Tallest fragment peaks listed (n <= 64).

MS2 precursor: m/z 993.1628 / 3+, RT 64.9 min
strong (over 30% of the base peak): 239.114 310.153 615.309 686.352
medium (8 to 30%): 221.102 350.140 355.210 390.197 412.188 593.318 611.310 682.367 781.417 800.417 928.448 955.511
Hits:
- THASTIAVM[+15.9949]PVPHDEVSAYGVIAPQGEGK	0.90
Formula: C130H205N35O43S
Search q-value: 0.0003
Taxon: Streptococcus pneumoniae
Order taken from the database: T1-H2, S4-I6, A7-V8, P10-Y19, G20-I22, P24-Q25, G26-K29
Marked peaks:
ion	m/z
b2-H2O	221.102
b2	239.114
b3	310.153
y4	390.197
b6	611.310
y6	615.309
y7	686.352
b8	781.417
b9	928.448
y10	955.511

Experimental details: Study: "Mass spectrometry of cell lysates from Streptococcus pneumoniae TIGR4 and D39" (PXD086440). Species in the dataset: Streptococcus pneumoniae TIGR4 and Streptococcus pneumoniae D39. Sample details: strain: D39; genotype: wild type; material: cell lysate; extract: size-exclusion fractions 4-5, >10 kDa, SDS-PAGE band. Peptides were generated by digestion with trypsin. The measurements used Q Exactive HF as the mass spectrometer and HCD for fragmentation.